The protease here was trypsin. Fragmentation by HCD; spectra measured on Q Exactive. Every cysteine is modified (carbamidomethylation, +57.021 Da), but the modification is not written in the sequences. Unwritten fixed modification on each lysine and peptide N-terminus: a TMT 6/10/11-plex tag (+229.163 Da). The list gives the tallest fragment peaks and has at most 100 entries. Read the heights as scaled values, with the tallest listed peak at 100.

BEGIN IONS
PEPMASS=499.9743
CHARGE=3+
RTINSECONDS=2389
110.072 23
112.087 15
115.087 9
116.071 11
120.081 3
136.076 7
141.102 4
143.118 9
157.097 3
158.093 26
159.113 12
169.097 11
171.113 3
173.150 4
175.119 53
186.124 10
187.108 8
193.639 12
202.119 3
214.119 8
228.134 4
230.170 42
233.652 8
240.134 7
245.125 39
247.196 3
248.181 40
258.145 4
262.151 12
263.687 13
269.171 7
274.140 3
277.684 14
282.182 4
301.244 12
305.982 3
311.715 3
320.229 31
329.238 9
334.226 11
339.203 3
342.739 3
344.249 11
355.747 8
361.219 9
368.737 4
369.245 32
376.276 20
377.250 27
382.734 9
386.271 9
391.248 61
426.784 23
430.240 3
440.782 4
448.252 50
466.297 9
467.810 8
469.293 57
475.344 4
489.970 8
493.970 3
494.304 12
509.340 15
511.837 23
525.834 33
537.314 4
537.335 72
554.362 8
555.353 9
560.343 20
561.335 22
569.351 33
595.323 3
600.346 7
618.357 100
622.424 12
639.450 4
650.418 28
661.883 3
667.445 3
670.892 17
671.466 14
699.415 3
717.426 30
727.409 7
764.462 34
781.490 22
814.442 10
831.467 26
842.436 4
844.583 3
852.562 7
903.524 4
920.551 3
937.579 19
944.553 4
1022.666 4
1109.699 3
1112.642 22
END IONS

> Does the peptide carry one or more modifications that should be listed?
Nope.

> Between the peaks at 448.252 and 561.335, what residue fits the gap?
The separation is 113.083, consistent with leucine or isoleucine (L/I) at residue mass 113.084.

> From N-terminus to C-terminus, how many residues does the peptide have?
It contains 12 residues.

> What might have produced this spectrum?
RPAINVGLSVSR
Posterior probability: 99%
Next best: none

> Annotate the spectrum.
112.087: immonium R-NH3, 141.102: int. PA-CO, 143.118: int. GL-CO, 157.097: int. VG, 158.093: y1-NH3, 159.113: int. SV-CO, 169.097: int. PA, 171.113: int. GL, 175.119: y1, 186.124: int. NV-CO, 187.108: int. SV, 193.639: b1++, 214.119: int. NV, 228.134: int. IN, 230.170: cleaved tag, 233.652: b2-NH3++, 240.134: int. GLS-H2O, 245.125: y2-NH3, 258.145: int. GLS, 262.151: y2, 269.171: b3-NH3++, 274.140: int. SVS, 277.684: b3++, 282.182: int. PAI, 334.226: b4++, 339.203: y10+++, 361.219: y3, 382.734: b5-NH3++, 386.271: b1, 391.248: b5++, 430.240: y4-H2O, 440.782: b6++, 448.252: y4, 466.297: b2-NH3, 469.293: b7++, 493.970: precursor-H2O+++, 525.834: b8++, 537.335: b3-NH3, 554.362: b3, 560.343: b9-H2O++, 561.335: y5, 569.351: b9++, 600.346: y6-H2O, 618.357: y6, 639.450: a4, 650.418: b4-NH3, 667.445: b4, 699.415: y7-H2O, 717.426: y7, 764.462: b5-NH3, 781.490: b5, 814.442: y8-NH3, 831.467: y8, 920.551: b7-NH3, 937.579: b7, 944.553: y9, 1112.642: y11